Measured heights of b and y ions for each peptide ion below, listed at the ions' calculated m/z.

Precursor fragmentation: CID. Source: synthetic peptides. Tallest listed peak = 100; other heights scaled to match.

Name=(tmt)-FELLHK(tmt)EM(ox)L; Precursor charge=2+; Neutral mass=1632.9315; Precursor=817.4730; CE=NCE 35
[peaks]
* [506.281, 33] b2
* [613.887, 50] b6 2+
* [619.365, 33] b3
* [678.408, 100] b7 2+
* [732.449, 50] b4
* [751.926, 50] b8 2+
* [765.438, 17] y4
* [869.508, 17] b5
* [902.497, 33] y5
END

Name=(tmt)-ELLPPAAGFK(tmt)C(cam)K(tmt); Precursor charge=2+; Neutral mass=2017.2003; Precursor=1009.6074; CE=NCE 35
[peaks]
* [359.213, 19] b1
* [376.276, 2] y1
* [472.297, 33] b2
* [536.306, 1] y2
* [584.849, 3] y6 2+
* [585.381, 63] b3
* [620.368, 2] y7 2+
* [668.894, 5] y8 2+
* [682.434, 3] b4
* [717.421, 62] y9 2+
* [741.958, 1] b10 2+
* [773.963, 6] y10 2+
* [821.973, 2] b11 2+
* [830.505, 6] y11 2+
* [850.524, 2] b6
* [893.564, 3] y3
* [921.561, 4] b7
* [978.582, 2] b8
* [1040.633, 2] y4
* [1097.654, 8] y5
* [1168.691, 5] y6
* [1239.728, 5] y7
* [1336.781, 9] y8
* [1433.834, 100] y9
* [1546.918, 6] y10
* [1660.002, 2] y11
END

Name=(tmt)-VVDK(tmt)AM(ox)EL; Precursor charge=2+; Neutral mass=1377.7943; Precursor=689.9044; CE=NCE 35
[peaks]
* [329.239, 20] b1
* [428.307, 13] b2
* [450.800, 19] b4 2+
* [486.318, 25] b5 2+
* [543.334, 100] b3
* [559.836, 27] b6 2+
* [624.357, 46] b7 2+
* [836.475, 60] y5
* [900.592, 2] b4
* [951.502, 11] y6
* [971.629, 3] b5
* [1050.570, 18] y7
END

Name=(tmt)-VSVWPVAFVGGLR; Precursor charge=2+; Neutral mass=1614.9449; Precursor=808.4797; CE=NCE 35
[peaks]
* [329.239, 18] b1
* [402.246, 2] y4
* [416.271, 30] b2
* [501.314, 2] y5
* [515.339, 41] b3
* [600.848, 2] y11 2+
* [644.364, 7] y12 2+
* [648.383, 7] y6
* [701.418, 55] b4
* [719.420, 16] y7
* [798.471, 2] b5
* [818.488, 5] y8
* [897.540, 14] b6
* [915.541, 100] y9
* [968.577, 11] b7
* [1101.620, 70] y10
* [1115.645, 11] b8
* [1200.689, 16] y11
* [1214.714, 7] b9
* [1271.735, 2] b10
* [1287.721, 55] y12
* [1328.756, 2] b11
* [1441.840, 5] b12
END

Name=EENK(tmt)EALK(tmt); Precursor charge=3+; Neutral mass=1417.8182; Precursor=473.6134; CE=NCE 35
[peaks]
* [188.642, 1] y1 2+
* [245.184, 6] y2 2+
* [259.092, 3] b2
* [280.702, 4] y3 2+
* [345.223, 7] y4 2+
* [365.700, 16] b4 2+
* [373.135, 7] b3
* [376.276, 100] y1
* [430.222, 34] b5 2+
* [465.740, 64] b6 2+
* [489.360, 98] y2
* [522.282, 41] b7 2+
* [523.852, 14] y5 2+
* [560.397, 39] y3
* [580.874, 11] y6 2+
* [645.395, 4] y7 2+
* [689.440, 13] y4
* [730.393, 11] b4
END

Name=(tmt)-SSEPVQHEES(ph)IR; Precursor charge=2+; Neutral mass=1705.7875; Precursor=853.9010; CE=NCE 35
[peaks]
* [288.203, 23] y2
* [317.202, 17] b1
* [404.234, 13] b2
* [425.676, 8] y6 2+
* [455.201, 13] y3
* [497.761, 13] b7 2+
* [533.277, 100] b3
* [539.240, 14] y8 2+
* [562.283, 20] b8 2+
* [584.244, 18] y4
* [587.766, 13] y9 2+
* [626.804, 33] b9 2+
* [630.330, 22] b4
* [652.288, 23] y10 2+
* [695.804, 23] y11 2+
* [710.303, 28] b10 2+
* [713.287, 23] y5
* [729.398, 52] b5
* [766.845, 73] b11 2+
* [857.457, 18] b6
* [978.404, 2] y7
* [994.516, 22] b7
* [1077.472, 20] y8
* [1123.558, 46] b8
* [1174.525, 36] y9
* [1252.601, 18] b9
* [1303.568, 6] y10
* [1390.600, 7] y11
* [1532.683, 15] b11
END

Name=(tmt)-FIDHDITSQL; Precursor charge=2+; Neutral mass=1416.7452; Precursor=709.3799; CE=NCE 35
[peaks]
* [260.160, 4] y2
* [347.193, 4] y3
* [377.239, 6] b1
* [429.221, 37] b5 2+
* [448.240, 7] y4
* [485.763, 32] b6 2+
* [490.323, 3] b2
* [521.264, 8] y9 2+
* [536.287, 36] b7 2+
* [561.324, 17] y5
* [579.803, 21] b8 2+
* [605.350, 11] b3
* [643.833, 100] b9 2+
* [676.351, 2] y6
* [742.409, 8] b4
* [813.410, 4] y7
* [857.435, 17] b5
* [928.437, 2] y8
* [970.520, 36] b6
* [1041.521, 10] y9
* [1071.567, 13] b7
* [1158.599, 8] b8
END

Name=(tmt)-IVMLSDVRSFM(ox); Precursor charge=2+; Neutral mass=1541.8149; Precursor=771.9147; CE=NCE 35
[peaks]
* [343.254, 10] b1
* [442.323, 8] b2
* [556.255, 1] y4
* [572.341, 4] b8 2+
* [573.363, 9] b3
* [615.858, 3] b9 2+
* [655.323, 64] y5
* [686.447, 9] b4
* [689.392, 10] b10 2+
* [857.382, 4] y7
* [888.506, 100] b6
* [970.466, 4] y8
* [987.575, 3] b7
* [1101.507, 7] y9
* [1200.575, 10] y10
END

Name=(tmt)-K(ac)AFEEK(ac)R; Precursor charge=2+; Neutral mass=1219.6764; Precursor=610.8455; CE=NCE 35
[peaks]
* [175.119, 3] y1
* [345.224, 79] y2
* [400.276, 28] b1
* [411.211, 3] y6 2+
* [471.313, 18] b2
* [474.267, 28] y3
* [603.310, 4] y4
* [618.381, 13] b3
* [747.424, 53] b4
* [750.378, 15] y5
* [821.415, 48] y6
* [876.466, 100] b5
* [1046.572, 22] b6
END

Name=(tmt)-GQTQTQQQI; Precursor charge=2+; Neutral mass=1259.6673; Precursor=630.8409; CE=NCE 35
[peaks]
* [260.160, 18] y2
* [388.219, 29] y3
* [415.250, 18] b2
* [516.278, 24] y4
* [644.357, 59] b4
* [745.384, 35] y6
* [846.432, 12] y7
* [873.463, 100] b6
* [1001.521, 71] b7
END

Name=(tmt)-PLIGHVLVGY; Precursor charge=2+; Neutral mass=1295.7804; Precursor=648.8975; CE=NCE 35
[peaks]
* [239.103, 1] y2
* [338.171, 2] y3
* [374.239, 25] b5 2+
* [423.774, 68] b6 2+
* [440.307, 1] b2
* [451.255, 4] y4
* [480.316, 100] b7 2+
* [529.850, 92] b8 2+
* [550.324, 2] y5
* [553.391, 3] b3
* [558.361, 43] b9 2+
* [610.413, 4] b4
* [744.404, 2] y7
* [747.471, 9] b5
* [846.540, 14] b6
* [959.624, 8] b7
END

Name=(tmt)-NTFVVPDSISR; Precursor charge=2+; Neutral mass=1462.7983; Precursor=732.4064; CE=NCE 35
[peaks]
* [344.213, 11] b1
* [445.261, 14] b2
* [462.267, 100] y4
* [577.294, 1] y5
* [592.329, 23] b3
* [674.347, 32] y6
* [691.398, 48] b4
* [773.415, 19] y7
* [790.466, 70] b5
* [872.484, 17] y8
* [1002.546, 67] b7
* [1019.552, 18] y9
* [1089.578, 3] b8
* [1120.600, 14] y10
* [1202.662, 2] b9
* [1289.694, 4] b10
END

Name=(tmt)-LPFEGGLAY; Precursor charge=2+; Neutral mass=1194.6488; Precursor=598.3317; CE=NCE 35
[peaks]
* [182.081, 9] y1
* [253.118, 45] y2
* [343.254, 18] b1
* [480.245, 9] y5
* [587.375, 18] b3
* [609.288, 9] y6
* [716.418, 18] b4
* [830.461, 55] b6
* [853.409, 18] y8
* [943.545, 100] b7
* [1014.582, 27] b8
END